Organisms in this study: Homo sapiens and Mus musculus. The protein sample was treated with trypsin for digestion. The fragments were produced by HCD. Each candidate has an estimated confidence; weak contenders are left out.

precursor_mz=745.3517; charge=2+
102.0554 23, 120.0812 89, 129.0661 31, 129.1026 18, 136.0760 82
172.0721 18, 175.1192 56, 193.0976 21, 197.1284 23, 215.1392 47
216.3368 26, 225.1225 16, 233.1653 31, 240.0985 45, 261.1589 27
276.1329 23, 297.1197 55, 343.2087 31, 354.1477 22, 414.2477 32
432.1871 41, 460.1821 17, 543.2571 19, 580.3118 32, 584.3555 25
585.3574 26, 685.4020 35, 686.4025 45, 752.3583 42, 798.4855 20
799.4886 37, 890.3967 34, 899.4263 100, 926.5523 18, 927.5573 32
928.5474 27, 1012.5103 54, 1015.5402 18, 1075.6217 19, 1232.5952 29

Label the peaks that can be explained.
y1 +R at 175.1192 | y4 +YIE at 580.3118 | y6 +GD at 752.3583 | y7 +F at 899.4263 | y8 +I at 1012.5103 | y10 +GY at 1232.5952 | b2-H2O at 240.0985 | b3-H2O at 297.1197 | b4-H2O at 460.1821 | a1 at 102.0554 | internal IF-CO at 233.1653 | internal IF at 261.1589 | F immonium at 120.0812 | Y immonium at 136.0760

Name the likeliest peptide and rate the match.
EQGYIFGDYIER
Confidence: 0.99